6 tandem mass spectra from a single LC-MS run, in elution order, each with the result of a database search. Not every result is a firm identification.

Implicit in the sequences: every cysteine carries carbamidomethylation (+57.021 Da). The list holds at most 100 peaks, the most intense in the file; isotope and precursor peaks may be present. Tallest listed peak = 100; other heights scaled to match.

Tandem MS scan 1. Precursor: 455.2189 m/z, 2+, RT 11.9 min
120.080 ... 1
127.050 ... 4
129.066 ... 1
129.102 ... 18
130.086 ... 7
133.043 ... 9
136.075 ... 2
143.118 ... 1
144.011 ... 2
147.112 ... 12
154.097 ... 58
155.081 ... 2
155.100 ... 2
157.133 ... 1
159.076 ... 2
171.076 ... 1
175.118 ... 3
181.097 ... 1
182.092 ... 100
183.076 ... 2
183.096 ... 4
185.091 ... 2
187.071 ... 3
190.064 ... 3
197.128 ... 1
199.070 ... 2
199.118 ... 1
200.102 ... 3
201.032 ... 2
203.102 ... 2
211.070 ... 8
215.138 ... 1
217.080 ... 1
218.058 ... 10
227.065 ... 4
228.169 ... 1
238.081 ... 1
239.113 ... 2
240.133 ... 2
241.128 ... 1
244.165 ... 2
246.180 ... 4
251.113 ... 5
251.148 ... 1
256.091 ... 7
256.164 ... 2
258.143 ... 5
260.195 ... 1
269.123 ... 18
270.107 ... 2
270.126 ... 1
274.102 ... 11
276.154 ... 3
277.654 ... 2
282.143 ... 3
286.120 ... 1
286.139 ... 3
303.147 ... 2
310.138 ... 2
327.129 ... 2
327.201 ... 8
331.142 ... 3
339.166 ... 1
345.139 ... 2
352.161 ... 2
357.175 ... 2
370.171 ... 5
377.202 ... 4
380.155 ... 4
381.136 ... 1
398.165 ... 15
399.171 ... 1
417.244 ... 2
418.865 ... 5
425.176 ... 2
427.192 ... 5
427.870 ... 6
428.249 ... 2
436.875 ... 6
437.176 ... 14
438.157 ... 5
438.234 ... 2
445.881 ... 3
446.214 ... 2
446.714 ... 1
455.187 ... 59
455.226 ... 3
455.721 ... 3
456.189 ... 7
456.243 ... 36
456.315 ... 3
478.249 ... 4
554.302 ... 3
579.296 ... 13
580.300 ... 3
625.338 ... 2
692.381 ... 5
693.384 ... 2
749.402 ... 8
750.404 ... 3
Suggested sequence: CGITTTEK - firm, 99%
Calculated mass: 908.4273 Da
Fragment matches:
- 129.102: y1-H2O
- 579.296: y5
- 147.112: y1
- 218.058: b2
- 133.043: a1
- 749.402: y7
- 130.086: y1-NH3
- 692.381: y6
- 258.143: y2-H2O
- 377.202: y3
- 478.249: y4
- 331.142: b3
- 276.154: y2
- 190.064: a2
- 580.300: y5 isotope
- 750.404: y7 isotope
- 303.147: a3
- 446.214: prec-H2O²⁺
- 693.384: y6 isotope
- 446.714: prec-H2O²⁺ isotope

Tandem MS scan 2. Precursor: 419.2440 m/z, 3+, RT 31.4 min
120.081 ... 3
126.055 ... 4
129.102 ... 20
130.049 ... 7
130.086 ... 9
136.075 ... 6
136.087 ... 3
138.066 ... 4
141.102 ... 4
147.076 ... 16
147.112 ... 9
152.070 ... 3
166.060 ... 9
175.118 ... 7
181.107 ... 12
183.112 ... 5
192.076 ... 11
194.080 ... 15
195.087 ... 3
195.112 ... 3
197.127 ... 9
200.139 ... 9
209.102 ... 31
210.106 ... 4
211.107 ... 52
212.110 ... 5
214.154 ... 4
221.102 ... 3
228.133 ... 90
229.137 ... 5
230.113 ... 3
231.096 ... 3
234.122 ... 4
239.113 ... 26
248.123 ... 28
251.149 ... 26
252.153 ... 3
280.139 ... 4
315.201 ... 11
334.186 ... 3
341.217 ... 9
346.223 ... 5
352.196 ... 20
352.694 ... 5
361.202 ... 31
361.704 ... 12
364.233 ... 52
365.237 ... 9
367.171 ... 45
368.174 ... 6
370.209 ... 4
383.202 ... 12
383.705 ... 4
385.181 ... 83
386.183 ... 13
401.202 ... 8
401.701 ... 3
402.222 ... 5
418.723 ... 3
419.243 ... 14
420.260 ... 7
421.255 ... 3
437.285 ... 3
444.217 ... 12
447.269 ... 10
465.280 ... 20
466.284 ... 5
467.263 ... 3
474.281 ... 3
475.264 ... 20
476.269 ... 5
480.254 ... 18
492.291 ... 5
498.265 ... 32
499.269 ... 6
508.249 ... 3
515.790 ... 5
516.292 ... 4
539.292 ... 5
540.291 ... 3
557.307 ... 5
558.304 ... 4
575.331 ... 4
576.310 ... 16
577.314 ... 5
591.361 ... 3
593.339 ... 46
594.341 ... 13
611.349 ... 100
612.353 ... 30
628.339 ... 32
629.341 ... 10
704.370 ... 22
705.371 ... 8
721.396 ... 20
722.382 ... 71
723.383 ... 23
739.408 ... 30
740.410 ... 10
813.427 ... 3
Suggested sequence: KPPPPT[Dehydrated]PMIPAK - good, 85% / another sequence or form - speculative, 15%
Calculated mass: 1254.7158 Da
Fragment matches:
- 722.382: y7-NH3
- 361.202: y7-H2O²⁺
- 739.408: y7
- 723.383: y7-NH3 isotope
- 129.102: y1-H2O
- 721.396: y7-H2O
- 419.243: prec³⁺
- 361.704: y7-H2O²⁺ isotope
- 315.201: y3
- 740.410: y7 isotope
- 147.112: y1
- 200.139: y2-H2O
- 130.086: y1-NH3
- 515.790: y10²⁺
- 516.292: y10²⁺ isotope
- 370.209: y7²⁺
- 467.263: y9²⁺

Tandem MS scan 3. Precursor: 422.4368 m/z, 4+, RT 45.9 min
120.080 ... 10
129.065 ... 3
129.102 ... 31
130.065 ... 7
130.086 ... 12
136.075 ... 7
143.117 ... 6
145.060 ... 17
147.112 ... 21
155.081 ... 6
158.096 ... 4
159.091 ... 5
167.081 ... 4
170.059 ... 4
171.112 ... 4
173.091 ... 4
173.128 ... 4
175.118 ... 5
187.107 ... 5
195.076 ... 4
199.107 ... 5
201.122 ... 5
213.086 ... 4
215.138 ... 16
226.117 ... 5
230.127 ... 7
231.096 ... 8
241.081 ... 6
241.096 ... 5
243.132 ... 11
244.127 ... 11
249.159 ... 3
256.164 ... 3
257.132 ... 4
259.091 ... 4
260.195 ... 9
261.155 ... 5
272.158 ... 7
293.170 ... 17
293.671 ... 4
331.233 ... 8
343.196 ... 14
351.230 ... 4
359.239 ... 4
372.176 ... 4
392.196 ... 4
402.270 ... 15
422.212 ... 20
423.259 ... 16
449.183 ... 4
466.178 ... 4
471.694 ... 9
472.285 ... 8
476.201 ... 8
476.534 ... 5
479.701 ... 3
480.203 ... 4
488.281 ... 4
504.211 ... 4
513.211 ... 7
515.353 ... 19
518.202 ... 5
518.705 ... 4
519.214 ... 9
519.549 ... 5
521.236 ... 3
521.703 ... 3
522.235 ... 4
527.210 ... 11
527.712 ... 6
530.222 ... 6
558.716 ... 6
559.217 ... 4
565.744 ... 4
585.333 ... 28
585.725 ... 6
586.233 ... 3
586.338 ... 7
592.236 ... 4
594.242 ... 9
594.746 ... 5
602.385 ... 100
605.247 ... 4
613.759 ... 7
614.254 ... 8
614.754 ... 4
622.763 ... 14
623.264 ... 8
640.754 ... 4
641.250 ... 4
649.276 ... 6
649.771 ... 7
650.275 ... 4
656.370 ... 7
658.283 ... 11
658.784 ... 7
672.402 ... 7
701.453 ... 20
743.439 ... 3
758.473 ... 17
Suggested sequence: LEEAGGATSAQIEMNK + a calcium ion in place of two protons (+37.947 Da) (site open) - good, 90%
Fragment matches:
- 129.102: y1-H2O
- 147.112: y1
- 215.138: a2
- 622.763: y12²⁺
- 130.086: y1-NH3
- 658.283: y13²⁺
- 243.132: b2
- 244.127: y2-NH3
- 623.264: y12²⁺ isotope
- 614.254: y12-NH3²⁺
- 658.784: y13²⁺ isotope
- 613.759: y12-H2O²⁺
- 649.771: y13-NH3²⁺
- 530.222: y9²⁺
- 649.276: y13-H2O²⁺
- 261.155: y2
- 372.176: b3
- 650.275: y13-NH3²⁺ isotope
- 392.196: y3
- 565.744: y10²⁺
- 614.754: y12-NH3²⁺ isotope
- 480.203: y8²⁺ isotope
- 479.701: y8²⁺

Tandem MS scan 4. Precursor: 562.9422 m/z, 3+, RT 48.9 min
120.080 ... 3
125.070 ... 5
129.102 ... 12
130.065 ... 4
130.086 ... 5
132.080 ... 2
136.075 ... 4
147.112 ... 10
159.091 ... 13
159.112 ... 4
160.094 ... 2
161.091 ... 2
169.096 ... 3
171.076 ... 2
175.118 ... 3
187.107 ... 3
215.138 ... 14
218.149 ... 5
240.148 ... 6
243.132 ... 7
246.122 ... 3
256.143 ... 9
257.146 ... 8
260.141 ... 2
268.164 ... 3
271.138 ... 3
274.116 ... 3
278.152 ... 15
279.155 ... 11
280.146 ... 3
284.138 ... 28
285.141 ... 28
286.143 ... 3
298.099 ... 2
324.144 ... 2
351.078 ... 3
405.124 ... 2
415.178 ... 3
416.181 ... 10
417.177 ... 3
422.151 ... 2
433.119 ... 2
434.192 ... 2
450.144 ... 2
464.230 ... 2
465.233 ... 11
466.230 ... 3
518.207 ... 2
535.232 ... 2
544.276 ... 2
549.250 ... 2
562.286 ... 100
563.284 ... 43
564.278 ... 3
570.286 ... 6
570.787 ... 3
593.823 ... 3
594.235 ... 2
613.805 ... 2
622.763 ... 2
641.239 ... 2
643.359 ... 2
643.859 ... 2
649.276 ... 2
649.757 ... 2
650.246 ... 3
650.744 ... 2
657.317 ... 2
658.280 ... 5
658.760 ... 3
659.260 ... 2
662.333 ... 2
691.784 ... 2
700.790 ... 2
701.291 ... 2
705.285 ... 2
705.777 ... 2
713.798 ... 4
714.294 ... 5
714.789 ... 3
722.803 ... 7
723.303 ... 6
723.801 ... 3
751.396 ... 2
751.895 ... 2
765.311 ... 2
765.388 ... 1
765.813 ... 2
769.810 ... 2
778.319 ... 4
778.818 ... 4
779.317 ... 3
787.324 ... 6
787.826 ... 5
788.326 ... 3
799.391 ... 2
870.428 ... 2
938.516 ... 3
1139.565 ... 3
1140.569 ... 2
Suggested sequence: VSWSSPTAAHLSEDAK isolated at M+1 - firm, 99%
Calculated mass: 1684.8057 Da
Fragment matches:
- 159.091: immonium W
- 129.102: y1-H2O
- 147.112: y1
- 570.286: y11²⁺
- 218.149: y2
- 130.086: y1-NH3
- 159.112: a2
- 187.107: b2
- 1139.565: y11
- 570.787: y11²⁺ isotope
- 169.096: b2-H2O
- 799.391: y7
- 613.805: y12²⁺
- 657.317: y13²⁺
- 870.428: y8
- 1140.569: y11 isotope
- 549.250: y5
- 662.333: y6
- 160.094: immonium W isotope

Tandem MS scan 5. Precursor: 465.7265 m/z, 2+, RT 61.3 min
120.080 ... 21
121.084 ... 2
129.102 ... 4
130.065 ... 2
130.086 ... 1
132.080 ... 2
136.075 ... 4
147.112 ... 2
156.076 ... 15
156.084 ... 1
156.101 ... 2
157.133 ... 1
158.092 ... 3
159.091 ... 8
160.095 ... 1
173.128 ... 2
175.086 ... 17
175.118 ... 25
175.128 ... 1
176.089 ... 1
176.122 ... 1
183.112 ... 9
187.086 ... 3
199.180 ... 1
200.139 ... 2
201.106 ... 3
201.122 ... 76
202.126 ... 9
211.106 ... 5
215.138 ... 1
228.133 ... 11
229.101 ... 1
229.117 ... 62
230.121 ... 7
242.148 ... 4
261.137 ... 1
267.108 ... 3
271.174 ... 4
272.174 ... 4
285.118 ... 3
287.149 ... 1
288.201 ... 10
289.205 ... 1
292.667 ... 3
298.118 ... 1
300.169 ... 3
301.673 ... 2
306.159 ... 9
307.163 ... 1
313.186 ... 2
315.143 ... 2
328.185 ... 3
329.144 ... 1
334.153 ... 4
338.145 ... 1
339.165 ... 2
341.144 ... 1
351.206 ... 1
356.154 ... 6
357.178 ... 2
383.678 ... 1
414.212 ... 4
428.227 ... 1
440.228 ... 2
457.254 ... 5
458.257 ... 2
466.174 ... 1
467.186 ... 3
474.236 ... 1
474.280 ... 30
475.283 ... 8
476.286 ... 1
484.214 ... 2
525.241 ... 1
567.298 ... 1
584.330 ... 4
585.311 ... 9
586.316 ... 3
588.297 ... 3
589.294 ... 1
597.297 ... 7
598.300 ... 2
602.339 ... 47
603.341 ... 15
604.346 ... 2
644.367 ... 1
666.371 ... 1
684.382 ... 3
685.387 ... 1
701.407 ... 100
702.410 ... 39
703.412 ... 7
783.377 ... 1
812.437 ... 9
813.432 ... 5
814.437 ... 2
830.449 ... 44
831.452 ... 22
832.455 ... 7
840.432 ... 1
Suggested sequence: FWLQAEH - good, 90%
Calculated mass: 929.4396 Da
Fragment matches:
- 120.080: immonium F
- 156.076: y1
- 306.159: a2
- 159.091: immonium W
- 597.297: y5
- 356.154: y3
- 334.153: b2
- 285.118: y2
- 267.108: y2-H2O
- 598.300: y5 isotope
- 121.084: immonium F isotope
- 484.214: y4
- 783.377: y6
- 307.163: a2 isotope
- 383.678: y6-NH3²⁺
- 338.145: y3-H2O
- 160.095: immonium W isotope

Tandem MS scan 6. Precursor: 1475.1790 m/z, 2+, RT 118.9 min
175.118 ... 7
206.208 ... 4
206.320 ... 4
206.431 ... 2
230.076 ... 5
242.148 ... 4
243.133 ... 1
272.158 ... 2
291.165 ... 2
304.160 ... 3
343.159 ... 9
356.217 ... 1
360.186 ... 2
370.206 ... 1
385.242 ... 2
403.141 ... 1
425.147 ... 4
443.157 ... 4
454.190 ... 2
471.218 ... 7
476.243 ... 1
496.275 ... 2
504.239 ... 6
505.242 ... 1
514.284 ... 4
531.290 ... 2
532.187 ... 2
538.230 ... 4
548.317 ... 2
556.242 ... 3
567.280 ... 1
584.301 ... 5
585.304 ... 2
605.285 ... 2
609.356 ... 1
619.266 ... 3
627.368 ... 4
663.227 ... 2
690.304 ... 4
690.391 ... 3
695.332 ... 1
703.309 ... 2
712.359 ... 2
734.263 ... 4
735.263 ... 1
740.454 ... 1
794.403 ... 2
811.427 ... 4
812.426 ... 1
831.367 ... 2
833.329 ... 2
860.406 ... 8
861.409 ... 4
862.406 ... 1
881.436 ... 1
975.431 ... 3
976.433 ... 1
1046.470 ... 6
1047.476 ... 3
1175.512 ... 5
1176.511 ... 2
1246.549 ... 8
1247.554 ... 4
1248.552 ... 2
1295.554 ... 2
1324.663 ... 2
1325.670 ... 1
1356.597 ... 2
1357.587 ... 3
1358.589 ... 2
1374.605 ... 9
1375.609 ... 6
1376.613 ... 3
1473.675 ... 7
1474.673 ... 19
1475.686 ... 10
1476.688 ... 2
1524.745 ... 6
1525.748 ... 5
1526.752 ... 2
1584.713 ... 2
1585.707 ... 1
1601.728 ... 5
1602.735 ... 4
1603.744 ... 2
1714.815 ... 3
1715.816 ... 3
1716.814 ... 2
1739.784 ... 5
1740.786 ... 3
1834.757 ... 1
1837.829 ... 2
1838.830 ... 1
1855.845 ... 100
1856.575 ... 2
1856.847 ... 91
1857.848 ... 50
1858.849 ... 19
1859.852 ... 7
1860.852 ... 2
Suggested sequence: SAILEILSSTVEDSGQYNCYIENASGK isolated at M+1 - tentative, 55% / SAILEILSSTVEDSGQ[Deamidated]YNCYIENASGK - speculative, 25% / SAILEILSSTVEDSGQYN[Deamidated]CYIENASGK - speculative, 10%
A deamidated peptide is hard to tell from a heavier isotope of the unmodified one.
Fragment matches for the leading candidate:
- 514.284: b5
- 627.368: b6
- 605.285: y6
- 496.275: b5-H2O
- 291.165: y3
- 272.158: b3
- 385.242: b4
- 476.243: y5
- 740.454: b7
- 609.356: b6-H2O
- 1834.757: y16
- 881.436: y8

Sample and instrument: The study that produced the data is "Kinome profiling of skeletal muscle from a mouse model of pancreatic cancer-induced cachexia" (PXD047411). The sample was taken from Mus musculus. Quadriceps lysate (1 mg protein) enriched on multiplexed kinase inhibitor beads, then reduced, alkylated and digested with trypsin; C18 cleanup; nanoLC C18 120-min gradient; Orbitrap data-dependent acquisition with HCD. Digestion: trypsin. Setup: Q Exactive HF, HCD.